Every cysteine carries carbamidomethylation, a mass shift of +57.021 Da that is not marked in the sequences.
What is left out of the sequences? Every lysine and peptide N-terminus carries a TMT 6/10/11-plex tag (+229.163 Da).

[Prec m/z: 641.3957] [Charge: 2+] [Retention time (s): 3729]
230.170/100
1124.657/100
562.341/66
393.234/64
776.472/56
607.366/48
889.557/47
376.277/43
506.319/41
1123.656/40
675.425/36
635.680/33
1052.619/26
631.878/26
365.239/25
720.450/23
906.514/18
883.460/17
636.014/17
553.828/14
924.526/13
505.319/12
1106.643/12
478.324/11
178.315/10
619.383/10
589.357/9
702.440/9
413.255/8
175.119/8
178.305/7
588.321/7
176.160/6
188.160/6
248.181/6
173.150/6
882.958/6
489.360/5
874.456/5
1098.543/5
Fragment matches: intact tag at 230.170, a1 at 365.239, y1 at 376.277, b1 at 393.234, a2 at 478.324, y2 at 505.319, b2 at 506.319, y3 at 562.341, b3-H2O at 589.357, b3 at 607.366, y4 at 675.425, b4-H2O at 702.440, b4 at 720.450, y5 at 776.472, y6 at 889.557, b6 at 906.514
Rank 1: YLTIGEK
How sure: high
Also possible: none
Theoretical neutral mass: 1280.7746 Da | Mass error: +1.8 ppm | Share of listed intensity explained: 61% | Bonds covered: 6 of 6 | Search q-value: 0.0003 | Observed mass: 1280.777 Da

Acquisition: Origin (species): Arabidopsis thaliana. The sample: strain: Col-4; material: seedlings; genotype: wild type; medium: half-strength Murashige and Skoog, 1% sucrose, agar; fraction: 5. Proteolysis: trypsin. Acquired on Orbitrap Fusion Lumos with HCD.